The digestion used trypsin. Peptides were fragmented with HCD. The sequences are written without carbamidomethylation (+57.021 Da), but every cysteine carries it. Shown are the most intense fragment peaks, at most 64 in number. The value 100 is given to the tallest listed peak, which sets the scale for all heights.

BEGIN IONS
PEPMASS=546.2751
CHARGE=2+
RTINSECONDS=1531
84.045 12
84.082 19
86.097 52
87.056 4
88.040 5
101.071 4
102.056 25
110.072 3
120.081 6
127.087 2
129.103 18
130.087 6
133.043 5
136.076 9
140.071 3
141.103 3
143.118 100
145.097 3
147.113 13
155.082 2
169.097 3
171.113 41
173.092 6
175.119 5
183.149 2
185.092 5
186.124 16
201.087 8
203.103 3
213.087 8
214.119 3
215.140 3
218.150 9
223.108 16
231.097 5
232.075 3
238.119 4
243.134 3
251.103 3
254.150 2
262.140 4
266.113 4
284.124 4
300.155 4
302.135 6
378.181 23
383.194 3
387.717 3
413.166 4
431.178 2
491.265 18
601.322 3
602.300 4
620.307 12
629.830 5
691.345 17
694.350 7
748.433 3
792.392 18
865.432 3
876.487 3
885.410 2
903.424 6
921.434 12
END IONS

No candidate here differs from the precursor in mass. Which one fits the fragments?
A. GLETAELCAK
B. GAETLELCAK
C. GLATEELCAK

(A)

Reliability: 99%
Peak labels: 147.113 y1; 218.150 y2; 378.181 y3; 491.265 y4; 620.307 y5; 691.345 y6; 792.392 y7; 921.434 y8; 171.113 b2; 300.155 b3; 129.103 y1-H2O; 130.087 y1-NH3; 602.300 y5-H2O; 903.424 y8-H2O; 383.194 b4-H2O; 143.118 a2; 145.097 internal-TA-CO; 155.082 internal-TA-H2O; 173.092 internal-TA; 201.087 internal-AE; 203.103 internal-ET-CO; 213.087 internal-ET-H2O; 215.140 internal-LE-CO; 231.097 internal-ET; 232.075 internal-CA; 243.134 internal-LE; 284.124 internal-ETA-H2O; 302.135 internal-ETA; 431.178 internal-ETAE; 84.045 imm E-H2O; 84.082 imm K-NH3; 86.097 imm L/I; 102.056 imm E; 133.043 imm C(cam)